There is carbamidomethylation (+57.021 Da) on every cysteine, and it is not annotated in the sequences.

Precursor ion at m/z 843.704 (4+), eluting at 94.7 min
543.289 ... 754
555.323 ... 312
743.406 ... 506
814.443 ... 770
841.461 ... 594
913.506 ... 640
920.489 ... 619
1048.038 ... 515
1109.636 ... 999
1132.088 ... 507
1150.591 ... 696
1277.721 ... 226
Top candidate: RPVGSTATAPASTSKPATSAPSAPAPVVATVPAAER (prob. 60%); other (prob. 40%)
Observed mass: 3370.787 Da
Fragment assignments:
y(5)	543.289
y(7)	743.406
y(8)	814.443
y(9)	913.506
y(11)	1109.636
y(11) 2+	555.323
y(13)	1277.721
b(9)	841.461
b(20) 2+	920.489
b(23) 2+	1048.038
b(25) 2+	1132.088

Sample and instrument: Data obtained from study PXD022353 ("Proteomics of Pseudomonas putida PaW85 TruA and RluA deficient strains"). Material from Pseudomonas putida KT2440 was analysed. Recorded for this sample: strain: PaW85 (KT2440 isogenic); material: whole cells; genotype: truA deletion; medium: M9 glucose + casamino acids; time: mid-log phase. Digested with trypsin. The peptides were measured on LTQ Orbitrap XL.